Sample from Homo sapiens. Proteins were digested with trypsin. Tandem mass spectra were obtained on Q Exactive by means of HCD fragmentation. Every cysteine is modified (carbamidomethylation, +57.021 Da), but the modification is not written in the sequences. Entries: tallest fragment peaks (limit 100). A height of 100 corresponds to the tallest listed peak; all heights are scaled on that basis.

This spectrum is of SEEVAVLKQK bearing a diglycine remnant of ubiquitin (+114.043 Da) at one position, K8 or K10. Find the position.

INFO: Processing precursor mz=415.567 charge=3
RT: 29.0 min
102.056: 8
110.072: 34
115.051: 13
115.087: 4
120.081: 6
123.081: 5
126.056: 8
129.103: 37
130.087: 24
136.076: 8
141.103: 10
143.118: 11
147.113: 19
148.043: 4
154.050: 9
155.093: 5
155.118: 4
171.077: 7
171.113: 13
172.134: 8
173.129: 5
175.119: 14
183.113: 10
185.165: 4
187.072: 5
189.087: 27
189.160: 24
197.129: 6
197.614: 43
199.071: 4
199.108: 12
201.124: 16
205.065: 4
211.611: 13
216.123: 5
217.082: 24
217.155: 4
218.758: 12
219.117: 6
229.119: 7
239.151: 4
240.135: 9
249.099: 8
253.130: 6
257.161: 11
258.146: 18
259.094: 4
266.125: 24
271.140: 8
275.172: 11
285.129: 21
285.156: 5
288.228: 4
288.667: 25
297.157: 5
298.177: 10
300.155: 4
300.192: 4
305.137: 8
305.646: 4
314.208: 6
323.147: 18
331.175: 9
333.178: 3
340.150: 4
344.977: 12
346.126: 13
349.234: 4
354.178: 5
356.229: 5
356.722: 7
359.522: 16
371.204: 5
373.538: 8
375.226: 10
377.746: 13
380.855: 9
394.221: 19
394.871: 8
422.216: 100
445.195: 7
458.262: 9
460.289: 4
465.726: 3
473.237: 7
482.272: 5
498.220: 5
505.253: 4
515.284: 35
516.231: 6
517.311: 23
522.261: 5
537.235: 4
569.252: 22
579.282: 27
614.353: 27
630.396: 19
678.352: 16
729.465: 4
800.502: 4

K8 bears the modification, and the peptide is SEEVAVLK[GG]QK. y1 at 147.113 and y2 at 275.172 will fit K8 but will not fit K10.

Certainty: very high, 99%
Peak labels: 102.06 (immonium E), 129.10 (y1-H2O), 130.09 (y1-NH3), 147.11 (y1), 189.09 (a2), 199.07 (b2-H2O), 217.08 (b2), 257.16 (y2-H2O), 258.15 (y2-NH3), 275.17 (y2), 346.13 (b3), 356.72 (y5-NH3++), 445.20 (b4), 498.22 (b5-H2O), 516.23 (b5), 517.31 (y3), 630.40 (y4), 729.47 (y5), 800.50 (y6)